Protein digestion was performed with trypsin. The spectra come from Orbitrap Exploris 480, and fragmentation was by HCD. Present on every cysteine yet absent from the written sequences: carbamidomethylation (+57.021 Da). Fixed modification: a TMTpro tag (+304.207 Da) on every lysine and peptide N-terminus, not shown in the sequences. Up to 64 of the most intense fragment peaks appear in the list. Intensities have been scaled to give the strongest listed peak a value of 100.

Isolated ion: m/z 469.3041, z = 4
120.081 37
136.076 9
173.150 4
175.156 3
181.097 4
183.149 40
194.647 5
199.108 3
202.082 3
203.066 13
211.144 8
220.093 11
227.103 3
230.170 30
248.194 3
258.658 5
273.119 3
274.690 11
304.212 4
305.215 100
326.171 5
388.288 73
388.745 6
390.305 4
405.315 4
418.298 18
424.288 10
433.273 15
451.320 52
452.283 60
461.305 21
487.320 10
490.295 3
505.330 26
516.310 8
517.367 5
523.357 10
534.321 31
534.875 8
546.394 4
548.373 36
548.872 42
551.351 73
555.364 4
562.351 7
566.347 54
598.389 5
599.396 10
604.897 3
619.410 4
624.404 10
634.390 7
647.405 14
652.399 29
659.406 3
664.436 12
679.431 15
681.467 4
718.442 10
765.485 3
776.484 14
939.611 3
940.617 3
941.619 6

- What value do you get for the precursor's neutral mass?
  From (m/z − 1.00728) × 4 we get 1873.187 Da.

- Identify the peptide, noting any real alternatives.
  LSFLKEPK [99%]

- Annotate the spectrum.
  120.081 [imm F], 274.690 [y2 2+], 305.215 [tag ion], 390.305 [a1], 418.298 [b1], 451.320 [y1], 487.320 [b2-H2O], 505.330 [b2], 548.373 [y2], 555.364 [y4 2+], 599.396 [b5 2+], 624.404 [a3], 634.390 [b3-H2O], 652.399 [b3], 659.406 [y3-H2O], 765.485 [b4]

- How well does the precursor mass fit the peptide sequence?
  The theoretical value, m/z 469.3037, yields a relative error of +0.8 ppm.

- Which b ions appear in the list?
  b1, b2, b3, b4 and b5.

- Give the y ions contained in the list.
  y1, y2 and y4.

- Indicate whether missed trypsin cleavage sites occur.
  Yes; the enzyme missed 1, after K5.